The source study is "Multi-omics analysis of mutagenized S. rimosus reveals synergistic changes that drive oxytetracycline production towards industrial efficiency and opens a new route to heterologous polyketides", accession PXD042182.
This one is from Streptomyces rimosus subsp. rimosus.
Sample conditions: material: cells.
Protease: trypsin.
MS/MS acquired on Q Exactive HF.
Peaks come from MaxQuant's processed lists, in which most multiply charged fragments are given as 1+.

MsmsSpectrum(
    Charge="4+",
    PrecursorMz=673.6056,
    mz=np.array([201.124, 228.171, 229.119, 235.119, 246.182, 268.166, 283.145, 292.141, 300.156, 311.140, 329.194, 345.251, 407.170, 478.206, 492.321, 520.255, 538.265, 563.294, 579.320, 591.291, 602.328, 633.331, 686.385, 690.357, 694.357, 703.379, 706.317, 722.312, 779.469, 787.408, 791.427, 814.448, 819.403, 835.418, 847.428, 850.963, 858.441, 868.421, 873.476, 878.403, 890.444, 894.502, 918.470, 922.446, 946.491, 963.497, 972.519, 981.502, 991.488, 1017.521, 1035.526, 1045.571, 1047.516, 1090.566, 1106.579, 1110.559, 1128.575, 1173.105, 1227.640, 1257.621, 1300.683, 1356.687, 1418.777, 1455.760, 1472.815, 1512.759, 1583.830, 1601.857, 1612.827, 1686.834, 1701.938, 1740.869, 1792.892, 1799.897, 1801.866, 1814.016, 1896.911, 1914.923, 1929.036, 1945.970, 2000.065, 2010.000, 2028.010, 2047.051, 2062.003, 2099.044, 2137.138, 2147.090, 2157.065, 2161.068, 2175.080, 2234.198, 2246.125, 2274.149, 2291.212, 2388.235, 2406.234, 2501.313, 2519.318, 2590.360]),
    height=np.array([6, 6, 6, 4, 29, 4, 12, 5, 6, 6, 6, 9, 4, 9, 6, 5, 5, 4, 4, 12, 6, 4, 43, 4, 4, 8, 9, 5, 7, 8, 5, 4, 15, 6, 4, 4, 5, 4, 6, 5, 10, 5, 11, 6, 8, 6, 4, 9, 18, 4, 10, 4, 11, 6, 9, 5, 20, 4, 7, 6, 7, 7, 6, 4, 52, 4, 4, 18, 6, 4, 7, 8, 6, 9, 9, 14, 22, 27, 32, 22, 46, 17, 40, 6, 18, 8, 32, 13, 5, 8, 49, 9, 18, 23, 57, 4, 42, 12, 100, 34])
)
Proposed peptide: TALDGPHADLVEPLRPDDSSLFVVK - 0.99
Formula: C120H191N31O39; Monoisotopic mass: 2690.3915 Da; Error: +0.6 ppm; Matched intensity: 47%; Backbone bonds with an ion: 18 of 24; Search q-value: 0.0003; From protein: Peroxyureidoacrylate/ureidoacrylate amidohydrolase RutB (rutB, A0ABY3ZD48); Location: 69-93; Protein's organism: Streptomyces rimosus; Observed mass: 2690.393 Da
Peak identities:
  201.124 int. SL
  228.171 y2-18
  229.119 int. LD
  235.119 int. PH
  246.182 y2
  268.166 b3-18
  292.141 int. GPH
  300.156 int. ALD
  345.251 y3
  407.170 int. DGPH
  492.321 y4
  694.357 int. PLRPDD
  779.469 y7
  850.963 y15^2+
  878.403 b9
  894.502 y8
  963.497 a10
  991.488 b10
  1090.566 b11
  1106.579 y10
  1472.815 y13
  1583.830 y14-18
  1601.857 y14
  1814.016 y16
  1929.036 y17
  2000.065 y18
  2137.138 y19
  2234.198 y20
  2291.212 y21
  2388.235 y22-18
  2406.234 y22
  2501.313 y23-18
  2519.318 y23
  2590.360 y24